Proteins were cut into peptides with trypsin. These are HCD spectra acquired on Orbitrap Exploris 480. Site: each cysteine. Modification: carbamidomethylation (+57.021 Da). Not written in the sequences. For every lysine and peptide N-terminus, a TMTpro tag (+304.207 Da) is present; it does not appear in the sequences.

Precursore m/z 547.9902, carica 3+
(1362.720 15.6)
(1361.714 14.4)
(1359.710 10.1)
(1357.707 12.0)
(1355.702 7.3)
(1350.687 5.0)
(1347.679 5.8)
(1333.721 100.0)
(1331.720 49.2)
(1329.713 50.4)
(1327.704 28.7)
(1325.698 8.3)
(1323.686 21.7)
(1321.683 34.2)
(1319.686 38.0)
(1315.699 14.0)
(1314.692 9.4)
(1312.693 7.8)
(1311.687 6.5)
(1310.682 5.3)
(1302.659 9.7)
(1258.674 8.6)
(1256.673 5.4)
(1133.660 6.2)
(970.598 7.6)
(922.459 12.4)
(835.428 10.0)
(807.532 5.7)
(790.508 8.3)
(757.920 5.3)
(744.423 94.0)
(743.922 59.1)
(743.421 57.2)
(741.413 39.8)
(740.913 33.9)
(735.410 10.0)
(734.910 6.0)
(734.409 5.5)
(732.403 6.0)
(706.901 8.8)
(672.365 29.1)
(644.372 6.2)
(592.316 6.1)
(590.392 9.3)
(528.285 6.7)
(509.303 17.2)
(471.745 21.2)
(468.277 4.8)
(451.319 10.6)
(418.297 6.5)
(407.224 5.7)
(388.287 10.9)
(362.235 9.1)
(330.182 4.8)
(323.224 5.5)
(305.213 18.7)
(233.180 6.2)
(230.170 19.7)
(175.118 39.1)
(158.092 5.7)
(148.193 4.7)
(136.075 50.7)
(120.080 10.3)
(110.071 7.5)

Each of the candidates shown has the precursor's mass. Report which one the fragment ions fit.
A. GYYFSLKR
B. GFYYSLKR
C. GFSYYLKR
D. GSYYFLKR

The answer is B. b and y ion matches: 5 for A, 9 for B, 5 for C and 3 for D.

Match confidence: 99%
Annotated peaks: immonium F = 120.080 | immonium Y = 136.075 | y1-NH3 = 158.092 | y1 = 175.118 | cleaved tag = 305.213 | b1 = 362.235 | b2 = 509.303 | y2-NH3 = 590.392 | a3 = 644.372 | b3 = 672.365 | y4-NH3 = 790.508 | y4 = 807.532 | b4 = 835.428 | b5 = 922.459 | y5 = 970.598 | y6 = 1133.660